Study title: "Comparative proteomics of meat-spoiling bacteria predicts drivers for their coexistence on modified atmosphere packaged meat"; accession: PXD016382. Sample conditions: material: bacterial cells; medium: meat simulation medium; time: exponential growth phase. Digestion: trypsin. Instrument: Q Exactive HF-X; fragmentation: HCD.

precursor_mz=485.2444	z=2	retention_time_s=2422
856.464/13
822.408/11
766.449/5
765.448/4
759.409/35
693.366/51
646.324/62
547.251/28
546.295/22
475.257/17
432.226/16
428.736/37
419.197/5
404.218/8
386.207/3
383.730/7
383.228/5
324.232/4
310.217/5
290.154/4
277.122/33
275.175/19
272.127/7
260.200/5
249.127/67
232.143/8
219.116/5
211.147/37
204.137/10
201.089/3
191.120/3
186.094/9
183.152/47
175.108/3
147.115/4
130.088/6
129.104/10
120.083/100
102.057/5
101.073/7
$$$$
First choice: FEFAAEAGK
Match confidence: 99%
Also possible: none found
Mass error: +14.3 ppm
Intensity explained: 54%
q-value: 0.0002
Protein: Maltodextrin-binding protein (RAK27_08035, A0AAW9JVF5)
Protein positions: 176-184
Observed mass: 968.474 Da
Peaks accounted for: 147.115 y1 | 204.137 y2 | 275.175 y3 | 404.218 y4 | 475.257 y5 | 546.295 y6 | 693.366 y7 | 822.408 y8 | 277.122 b2 | 129.104 y1-H2O | 130.088 y1-NH3 | 386.207 y4-H2O | 249.127 a2 | 191.120 int(FA-CO) | 201.089 int(AE) | 219.116 int(FA) | 272.127 int(AAE) | 290.154 int(FAA) | 419.197 int(EFAA) | 102.057 imm. E | 120.083 imm. F